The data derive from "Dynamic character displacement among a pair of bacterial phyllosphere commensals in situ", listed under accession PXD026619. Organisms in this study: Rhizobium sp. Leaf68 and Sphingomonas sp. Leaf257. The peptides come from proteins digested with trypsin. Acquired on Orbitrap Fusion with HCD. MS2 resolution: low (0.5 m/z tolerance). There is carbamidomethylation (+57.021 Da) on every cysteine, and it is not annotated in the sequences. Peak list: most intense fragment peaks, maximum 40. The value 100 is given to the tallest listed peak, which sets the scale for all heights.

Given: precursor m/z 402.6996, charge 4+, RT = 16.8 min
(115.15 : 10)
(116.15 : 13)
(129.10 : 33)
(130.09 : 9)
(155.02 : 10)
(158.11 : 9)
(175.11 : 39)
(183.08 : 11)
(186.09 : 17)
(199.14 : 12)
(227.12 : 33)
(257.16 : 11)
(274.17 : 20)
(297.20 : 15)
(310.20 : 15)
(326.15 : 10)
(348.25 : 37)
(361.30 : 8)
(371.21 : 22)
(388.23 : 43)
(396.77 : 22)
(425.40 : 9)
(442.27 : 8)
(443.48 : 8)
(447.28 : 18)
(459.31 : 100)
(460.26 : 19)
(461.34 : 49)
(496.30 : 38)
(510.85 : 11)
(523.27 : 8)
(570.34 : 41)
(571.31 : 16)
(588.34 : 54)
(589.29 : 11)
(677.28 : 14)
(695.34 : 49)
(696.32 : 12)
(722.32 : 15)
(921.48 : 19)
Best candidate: AKGEHGDPEVEANVR
Match confidence: 99%
Mods: none; Calculated mass: 1606.7699 Da; Protein: Serine hydroxymethyltransferase (glyA, A0A7Y7QY00); Observed mass: 1606.769 Da; Order not fixed by the main ion series: A1-G3, E4-H5, G6-D7
Fragment ions: {"b3²⁺": 129.10, "y1-NH3": 158.11, "y1": 175.11, "b2-NH3": 183.08, "b3": 257.16, "y2": 274.17, "b7²⁺": 348.25, "y3-NH3": 371.21, "y3": 388.23, "b8²⁺": 396.77, "y4-NH3": 442.27, "y4": 459.31, "y4 isotope": 460.26, "b9²⁺": 461.34, "b10²⁺": 510.85, "b5": 523.27, "y5-H2O": 570.34, "y5": 588.34, "y5 isotope": 589.29, "b7-H2O": 677.28, "b7": 695.34, "b7 isotope": 696.32, "b9": 921.48}